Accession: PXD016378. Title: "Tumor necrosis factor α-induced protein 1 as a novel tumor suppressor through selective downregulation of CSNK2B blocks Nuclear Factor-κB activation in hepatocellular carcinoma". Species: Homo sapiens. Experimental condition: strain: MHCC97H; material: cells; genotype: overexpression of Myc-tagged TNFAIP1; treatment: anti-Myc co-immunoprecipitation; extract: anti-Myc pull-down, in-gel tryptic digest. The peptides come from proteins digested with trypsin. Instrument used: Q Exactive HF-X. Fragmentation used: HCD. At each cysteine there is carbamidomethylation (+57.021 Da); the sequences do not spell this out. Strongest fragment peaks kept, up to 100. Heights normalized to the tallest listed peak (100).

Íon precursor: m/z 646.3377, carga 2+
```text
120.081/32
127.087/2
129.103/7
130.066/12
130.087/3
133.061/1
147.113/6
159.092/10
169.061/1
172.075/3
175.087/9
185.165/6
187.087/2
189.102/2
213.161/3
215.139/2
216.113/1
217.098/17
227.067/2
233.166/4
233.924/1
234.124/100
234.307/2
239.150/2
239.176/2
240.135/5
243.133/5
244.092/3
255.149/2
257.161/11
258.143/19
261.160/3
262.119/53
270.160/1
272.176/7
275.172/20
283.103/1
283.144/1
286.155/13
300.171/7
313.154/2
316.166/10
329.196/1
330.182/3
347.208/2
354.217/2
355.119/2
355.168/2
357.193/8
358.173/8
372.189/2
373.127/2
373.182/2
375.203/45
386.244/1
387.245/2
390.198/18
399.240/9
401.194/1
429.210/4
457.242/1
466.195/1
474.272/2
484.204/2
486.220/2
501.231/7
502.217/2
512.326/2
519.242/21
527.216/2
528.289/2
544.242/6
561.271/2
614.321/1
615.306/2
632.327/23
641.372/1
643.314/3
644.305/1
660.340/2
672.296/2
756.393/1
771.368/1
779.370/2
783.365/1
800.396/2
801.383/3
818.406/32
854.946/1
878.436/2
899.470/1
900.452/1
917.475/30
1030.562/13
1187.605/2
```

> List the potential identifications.
NFIVWLEDQK 99%

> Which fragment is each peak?
234.124: a2
262.119: b2
375.203: b3
120.081: Imm-F
818.406: y6
917.475: y7
632.327: y5
519.242: y4
275.172: y2
258.143: y2-NH3
390.198: y3
1030.562: y8
286.155: int(VW)
257.161: y2-H2O
159.092: Imm-W
399.240: int(IVW)
358.173: b3-NH3
357.193: b3-H2O
129.103: y1-H2O
501.231: y4-H2O
272.176: int(WL-CO)
300.171: int(WL)
147.113: y1
185.165: int(IV-CO)
544.242: int(WLED)
243.133: int(LE)
233.166: int(FI-CO)
213.161: int(IV)
244.092: int(DQ)
130.087: y1-NH3
801.383: y6-NH3
261.160: int(FI)
486.220: int(LEDQ)
215.139: int(LE-CO)
347.208: a3
474.272: b4
800.396: y6-H2O
615.306: y5-NH3
512.326: int(IVWL)
502.217: y4-NH3
372.189: y3-H2O
457.242: b4-NH3
401.194: y6-NH3++
900.452: y7-NH3
614.321: y5-H2O
899.470: y7-H2O

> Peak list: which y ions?
y1, y2, y3, y4, y5, y6, y7 and y8.

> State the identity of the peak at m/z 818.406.
Identity of m/z 818.406: y6 - the last 6 residues (WLEDQK), charge 1+.

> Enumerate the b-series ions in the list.
b2, b3 and b4.